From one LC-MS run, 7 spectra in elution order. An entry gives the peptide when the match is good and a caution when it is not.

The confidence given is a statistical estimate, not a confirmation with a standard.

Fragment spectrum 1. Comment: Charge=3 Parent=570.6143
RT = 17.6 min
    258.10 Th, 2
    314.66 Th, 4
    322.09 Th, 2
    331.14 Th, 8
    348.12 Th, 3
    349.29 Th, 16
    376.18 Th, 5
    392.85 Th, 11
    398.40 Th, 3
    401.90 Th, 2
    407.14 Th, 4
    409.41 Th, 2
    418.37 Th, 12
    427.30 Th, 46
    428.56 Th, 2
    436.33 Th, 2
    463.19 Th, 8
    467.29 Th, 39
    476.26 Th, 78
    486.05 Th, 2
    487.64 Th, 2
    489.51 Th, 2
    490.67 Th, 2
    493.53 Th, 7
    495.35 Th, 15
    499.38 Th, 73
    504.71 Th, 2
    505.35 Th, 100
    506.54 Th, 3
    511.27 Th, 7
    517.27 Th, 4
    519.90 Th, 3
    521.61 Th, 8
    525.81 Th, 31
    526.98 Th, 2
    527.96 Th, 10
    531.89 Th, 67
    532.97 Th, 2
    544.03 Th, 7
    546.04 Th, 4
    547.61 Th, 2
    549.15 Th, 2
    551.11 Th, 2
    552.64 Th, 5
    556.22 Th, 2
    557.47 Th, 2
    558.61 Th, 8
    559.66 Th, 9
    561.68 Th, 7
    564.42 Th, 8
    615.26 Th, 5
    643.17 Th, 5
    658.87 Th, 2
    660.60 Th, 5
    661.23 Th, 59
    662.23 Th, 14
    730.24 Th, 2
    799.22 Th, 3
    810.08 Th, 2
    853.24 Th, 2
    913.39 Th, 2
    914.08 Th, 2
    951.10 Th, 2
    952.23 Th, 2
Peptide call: (+229.16)-REIS(+79.97)SS(+79.97)PTSK(+229.16) (prob. 95%)
Modifications: a TMT 6/10/11-plex tag on the N-terminus, phosphorylation on S4, phosphorylation on S6 and a TMT 6/10/11-plex tag on K10; Intensity explained: 27%; Protein's organism: Mus musculus; Measured neutral mass: 1708.821 Da
Matched peaks: {"y4++": 331.14, "b4-H3PO4++": 349.29, "y1": 376.18, "b5-H3PO4++": 392.85, "y2": 463.19, "b6-H3PO4++": 476.26, "y4": 661.23, "y4 iso1": 662.23, "y5-H3PO4": 730.24}

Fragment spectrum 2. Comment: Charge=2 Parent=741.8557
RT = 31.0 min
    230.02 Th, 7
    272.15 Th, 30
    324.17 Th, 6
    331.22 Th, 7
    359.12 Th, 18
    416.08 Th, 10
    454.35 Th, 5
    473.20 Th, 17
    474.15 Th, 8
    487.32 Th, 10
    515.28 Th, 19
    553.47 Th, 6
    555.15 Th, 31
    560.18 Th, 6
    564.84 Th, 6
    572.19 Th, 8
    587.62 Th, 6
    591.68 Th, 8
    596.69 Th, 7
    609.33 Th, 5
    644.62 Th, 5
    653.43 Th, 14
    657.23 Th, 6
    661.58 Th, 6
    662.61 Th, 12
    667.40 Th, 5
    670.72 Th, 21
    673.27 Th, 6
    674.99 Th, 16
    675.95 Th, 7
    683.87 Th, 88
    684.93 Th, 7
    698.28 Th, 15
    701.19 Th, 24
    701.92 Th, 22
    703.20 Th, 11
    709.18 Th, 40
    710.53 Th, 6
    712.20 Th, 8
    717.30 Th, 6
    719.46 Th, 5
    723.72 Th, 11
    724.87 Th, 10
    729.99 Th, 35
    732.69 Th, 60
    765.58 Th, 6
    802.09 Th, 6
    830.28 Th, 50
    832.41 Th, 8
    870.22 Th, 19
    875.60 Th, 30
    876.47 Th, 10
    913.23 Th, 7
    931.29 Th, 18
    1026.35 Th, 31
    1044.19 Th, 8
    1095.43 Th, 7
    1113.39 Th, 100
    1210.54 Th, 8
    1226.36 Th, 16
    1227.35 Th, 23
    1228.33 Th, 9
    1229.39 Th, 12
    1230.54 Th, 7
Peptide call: (+229.16)-EGVGEETLS(+79.97)PR (prob. 99%)
Modifications: a TMT 6/10/11-plex tag on the N-terminus and phosphorylation on S9; Intensity explained: 46%; Protein's organism: Mus musculus; Measured neutral mass: 1481.697 Da
Matched peaks: {"y2": 272.15, "a1": 331.22, "b1": 359.12, "b2": 416.08, "y4-H3PO4": 454.35, "a3": 487.32, "b3": 515.28, "y5-H3PO4": 555.15, "b4": 572.19, "y5": 653.43, "a5": 673.27, "b5": 701.19, "precursor-H2O++": 732.69, "b6": 830.28, "y8-H3PO4": 870.22, "b7-H2O": 913.23, "b7": 931.29, "y10-H3PO4": 1026.35, "b9-H3PO4": 1113.39, "b10-H3PO4": 1210.54}

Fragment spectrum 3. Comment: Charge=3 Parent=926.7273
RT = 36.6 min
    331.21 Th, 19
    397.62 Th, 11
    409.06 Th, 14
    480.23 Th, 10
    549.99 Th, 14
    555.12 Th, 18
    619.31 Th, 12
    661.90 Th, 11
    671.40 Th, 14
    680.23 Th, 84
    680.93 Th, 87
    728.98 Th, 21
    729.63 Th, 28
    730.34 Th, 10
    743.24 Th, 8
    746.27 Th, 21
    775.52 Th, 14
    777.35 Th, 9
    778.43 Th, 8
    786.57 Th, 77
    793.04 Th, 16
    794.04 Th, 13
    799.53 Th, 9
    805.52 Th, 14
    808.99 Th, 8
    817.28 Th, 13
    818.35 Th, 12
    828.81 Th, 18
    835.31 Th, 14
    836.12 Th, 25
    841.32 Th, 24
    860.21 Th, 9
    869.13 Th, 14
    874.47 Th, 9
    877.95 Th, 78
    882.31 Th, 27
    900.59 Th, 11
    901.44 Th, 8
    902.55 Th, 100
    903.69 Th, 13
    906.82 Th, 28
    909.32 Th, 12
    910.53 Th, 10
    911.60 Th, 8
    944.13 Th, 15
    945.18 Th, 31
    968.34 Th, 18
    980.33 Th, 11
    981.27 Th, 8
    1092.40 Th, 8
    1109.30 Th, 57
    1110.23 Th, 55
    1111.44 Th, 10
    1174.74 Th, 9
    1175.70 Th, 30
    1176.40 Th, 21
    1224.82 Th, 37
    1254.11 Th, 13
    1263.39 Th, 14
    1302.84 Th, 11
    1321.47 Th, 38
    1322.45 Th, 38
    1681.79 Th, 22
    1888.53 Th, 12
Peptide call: (+229.16)-SYHEAYEPDYGGGYS(+79.97)PSYDRR (prob. 90%); or (+229.16)-SYHEAYEPDYGGGYSPS(+79.97)YDRR (prob. 10%)
Positional isomers that this scan does not fully resolve.
Modifications: a TMT 6/10/11-plex tag on the N-terminus and phosphorylation on S15; Intensity explained: 39%; Protein's organism: Mus musculus; Measured neutral mass: 2777.160 Da
Matched peaks, taking the likeliest candidate: {"y2": 331.21, "b5++": 409.06, "b2": 480.23, "b7++": 555.12, "y10++": 619.31, "y12-H3PO4++": 680.23, "y12++": 729.63, "b10++": 743.24, "b4": 746.27, "y13++ or y14-H3PO4++": 786.57, "b5": 817.28, "b13++": 828.81, "y14++": 835.31, "b6": 980.33, "b7": 1109.30, "b19-H3PO4++": 1175.70, "b19++": 1224.82, "b20++": 1302.84, "b9": 1321.47, "b9 iso1": 1322.45}

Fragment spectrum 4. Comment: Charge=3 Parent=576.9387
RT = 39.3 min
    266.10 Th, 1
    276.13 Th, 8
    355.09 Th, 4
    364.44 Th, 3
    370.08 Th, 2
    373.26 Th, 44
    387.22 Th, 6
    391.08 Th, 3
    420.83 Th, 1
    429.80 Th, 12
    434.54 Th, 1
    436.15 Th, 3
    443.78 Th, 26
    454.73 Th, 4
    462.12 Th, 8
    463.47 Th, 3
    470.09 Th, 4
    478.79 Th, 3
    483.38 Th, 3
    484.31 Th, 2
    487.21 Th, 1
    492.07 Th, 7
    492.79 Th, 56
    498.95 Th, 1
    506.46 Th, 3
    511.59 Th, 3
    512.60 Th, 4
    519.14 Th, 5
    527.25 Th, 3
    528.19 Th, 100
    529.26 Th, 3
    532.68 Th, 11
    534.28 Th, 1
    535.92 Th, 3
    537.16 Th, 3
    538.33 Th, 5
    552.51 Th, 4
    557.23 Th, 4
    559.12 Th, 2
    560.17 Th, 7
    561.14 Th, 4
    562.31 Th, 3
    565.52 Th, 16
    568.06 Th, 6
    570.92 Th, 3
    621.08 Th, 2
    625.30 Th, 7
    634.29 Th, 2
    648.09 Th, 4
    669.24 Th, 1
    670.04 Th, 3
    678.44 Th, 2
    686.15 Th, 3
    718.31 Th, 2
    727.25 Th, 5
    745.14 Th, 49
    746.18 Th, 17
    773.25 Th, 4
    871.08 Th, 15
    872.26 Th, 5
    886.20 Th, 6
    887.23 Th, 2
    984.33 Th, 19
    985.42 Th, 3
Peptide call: (+229.16)-SES(+79.97)SGNLPSVADTR (prob. 40%); or (+229.16)-SESS(+79.97)GNLPSVADTR (prob. 40%); or (+229.16)-S(+79.97)ESSGNLPSVADTR (prob. 20%)
Positional isomers that this scan does not fully resolve.
Protein's organism: Mus musculus; Measured neutral mass: 1727.794 Da
Matched peaks, taking the likeliest candidate: {"y2": 276.13, "y7++": 373.26, "y3": 391.08, "y8++": 429.80, "b7-H3PO4++": 443.78, "y4": 462.12, "b7++": 492.79, "b8-H2O++ or b8-NH3++": 532.68, "y6": 648.09, "y7": 745.14, "y7 iso1": 746.18, "b6-H3PO4": 773.25, "b6": 871.08, "b6 iso1": 872.26, "b7-H3PO4": 886.20, "b7-H3PO4 iso1": 887.23, "b7": 984.33, "b7 iso1": 985.42}

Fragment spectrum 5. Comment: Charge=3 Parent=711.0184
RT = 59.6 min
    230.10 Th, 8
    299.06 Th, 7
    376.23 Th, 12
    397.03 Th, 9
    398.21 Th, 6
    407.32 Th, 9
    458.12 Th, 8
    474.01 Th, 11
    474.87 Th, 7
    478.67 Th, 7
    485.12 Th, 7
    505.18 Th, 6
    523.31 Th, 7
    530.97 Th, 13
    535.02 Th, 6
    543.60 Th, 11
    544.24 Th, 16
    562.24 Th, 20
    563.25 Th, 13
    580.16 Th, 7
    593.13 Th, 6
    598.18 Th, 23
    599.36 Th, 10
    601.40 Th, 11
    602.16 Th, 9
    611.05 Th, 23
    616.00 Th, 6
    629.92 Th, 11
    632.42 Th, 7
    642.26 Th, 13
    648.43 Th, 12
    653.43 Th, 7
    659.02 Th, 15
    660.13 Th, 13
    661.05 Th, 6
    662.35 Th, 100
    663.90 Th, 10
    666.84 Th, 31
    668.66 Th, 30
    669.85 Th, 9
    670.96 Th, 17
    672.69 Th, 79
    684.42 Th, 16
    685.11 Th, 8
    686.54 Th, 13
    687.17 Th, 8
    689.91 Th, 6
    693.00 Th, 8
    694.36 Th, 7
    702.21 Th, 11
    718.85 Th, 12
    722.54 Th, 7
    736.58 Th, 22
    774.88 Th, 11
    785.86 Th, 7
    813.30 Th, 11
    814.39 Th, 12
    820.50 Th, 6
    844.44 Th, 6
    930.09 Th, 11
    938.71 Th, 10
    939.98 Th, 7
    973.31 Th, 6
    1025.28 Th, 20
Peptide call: (+229.16)-VS(+79.97)SIPHDLC(+57.02)HNGEK(+229.16) (prob. 50%); or (+229.16)-VSS(+79.97)IPHDLC(+57.02)HNGEK(+229.16) (prob. 45%)
Positional isomers that this scan does not fully resolve.
Protein's organism: Mus musculus; Measured neutral mass: 2130.033 Da
Matched peaks, taking the likeliest candidate: {"y1": 376.23, "y5++": 407.32, "b3-H3PO4": 485.12, "y2": 505.18, "b7++": 523.31, "b8-H3PO4++": 530.97, "y7++": 543.60, "y3": 562.24, "b4-H3PO4": 598.18, "b4-H3PO4 iso1": 599.36, "y8++": 601.40, "b9-H3PO4++": 611.05, "b11-H3PO4++": 736.58, "y11++": 774.88, "y5": 813.30, "y6": 973.31}

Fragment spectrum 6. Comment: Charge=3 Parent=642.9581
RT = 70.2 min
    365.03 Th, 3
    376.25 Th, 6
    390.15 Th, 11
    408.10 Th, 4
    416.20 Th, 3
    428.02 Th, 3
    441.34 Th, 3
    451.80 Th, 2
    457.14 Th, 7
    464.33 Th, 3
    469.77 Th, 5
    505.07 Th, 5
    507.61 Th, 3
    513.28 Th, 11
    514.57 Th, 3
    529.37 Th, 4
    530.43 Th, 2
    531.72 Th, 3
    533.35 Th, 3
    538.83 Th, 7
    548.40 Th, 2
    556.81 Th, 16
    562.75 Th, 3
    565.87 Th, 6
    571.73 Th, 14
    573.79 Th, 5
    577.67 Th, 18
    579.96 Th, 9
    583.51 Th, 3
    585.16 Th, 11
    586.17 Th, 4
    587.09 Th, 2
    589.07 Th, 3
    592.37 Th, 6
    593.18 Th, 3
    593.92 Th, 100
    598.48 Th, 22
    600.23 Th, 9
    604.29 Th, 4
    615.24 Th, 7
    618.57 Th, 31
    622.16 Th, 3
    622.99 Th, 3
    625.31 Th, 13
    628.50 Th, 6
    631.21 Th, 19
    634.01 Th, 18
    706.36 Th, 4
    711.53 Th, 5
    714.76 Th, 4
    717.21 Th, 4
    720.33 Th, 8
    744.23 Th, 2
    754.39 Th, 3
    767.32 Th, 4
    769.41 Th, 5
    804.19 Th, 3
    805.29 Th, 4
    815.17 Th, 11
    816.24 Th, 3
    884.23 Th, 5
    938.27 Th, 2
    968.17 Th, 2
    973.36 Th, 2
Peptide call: (+229.16)-SFS(+79.97)LASSGNS(+79.97)PISQR (prob. 65%); or (+229.16)-S(+79.97)FSLASSGNS(+79.97)PISQR (prob. 30%)
Positional isomers that this scan does not fully resolve.
Protein's organism: Mus musculus; Measured neutral mass: 1925.852 Da
Matched peaks, taking the likeliest candidate: {"y3": 390.15, "y9++": 513.28, "y10++": 556.81, "b9-H2O++": 571.73, "y5": 600.23, "b3": 631.21, "b4": 744.23, "y6": 767.32, "b5": 815.17, "b5 iso1": 816.24, "y8": 938.27}

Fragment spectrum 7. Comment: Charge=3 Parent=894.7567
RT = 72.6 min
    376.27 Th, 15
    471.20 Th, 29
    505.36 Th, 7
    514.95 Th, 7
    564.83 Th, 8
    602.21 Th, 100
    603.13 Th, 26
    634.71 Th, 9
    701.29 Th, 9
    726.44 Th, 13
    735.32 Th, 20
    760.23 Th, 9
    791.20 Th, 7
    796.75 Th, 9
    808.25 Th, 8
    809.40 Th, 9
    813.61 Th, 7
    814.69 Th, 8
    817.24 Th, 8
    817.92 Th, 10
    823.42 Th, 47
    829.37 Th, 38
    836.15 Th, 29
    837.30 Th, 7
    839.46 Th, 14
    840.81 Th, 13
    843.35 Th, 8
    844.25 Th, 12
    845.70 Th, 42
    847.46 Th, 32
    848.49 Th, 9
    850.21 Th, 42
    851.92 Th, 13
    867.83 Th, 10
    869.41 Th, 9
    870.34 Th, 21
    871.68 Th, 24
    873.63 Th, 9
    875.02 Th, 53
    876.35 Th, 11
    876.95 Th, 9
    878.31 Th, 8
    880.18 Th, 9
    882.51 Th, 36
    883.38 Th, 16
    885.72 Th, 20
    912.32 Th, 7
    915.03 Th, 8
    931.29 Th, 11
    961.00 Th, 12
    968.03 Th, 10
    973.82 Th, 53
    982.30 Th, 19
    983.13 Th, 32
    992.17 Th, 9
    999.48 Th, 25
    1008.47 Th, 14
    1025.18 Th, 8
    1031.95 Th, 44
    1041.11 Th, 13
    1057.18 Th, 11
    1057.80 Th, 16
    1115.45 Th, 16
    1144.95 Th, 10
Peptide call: (+229.16)-ATS(+79.97)PPHLDGTS(+79.97)NPESTVPEK(+229.16) (prob. 35%); or (+229.16)-ATS(+79.97)PPHLDGT(+79.97)SNPESTVPEK(+229.16) (prob. 25%); or (+229.16)-ATS(+79.97)PPHLDGTSNPEST(+79.97)VPEK(+229.16) (prob. 15%); or (+229.16)-ATS(+79.97)PPHLDGTSNPES(+79.97)TVPEK(+229.16) (prob. 10%)
Positional isomers that this scan does not fully resolve.
Protein's organism: Mus musculus; Measured neutral mass: 2681.248 Da
Matched peaks, taking the likeliest candidate: {"y1": 376.27, "b3-H3PO4": 471.20, "y2": 505.36, "b8++": 564.83, "y3": 602.21, "y3 iso1": 603.13, "y4": 701.29, "b12-H3PO4++ or a5": 735.32, "y14-H3PO4++": 843.35, "b16-H2O++": 982.30, "b17-H3PO4++": 992.17, "b17-H2O++": 1031.95, "b17++": 1041.11, "y17++": 1057.80, "y8": 1115.45, "b19-H2O++": 1144.95}

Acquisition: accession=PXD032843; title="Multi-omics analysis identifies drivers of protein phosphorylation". Taxonomy: Mus musculus. Proteolysis was carried out with trypsin. For these spectra the fragmentation method was CID. Low-resolution MS/MS; allow 0.5 m/z on fragment masses.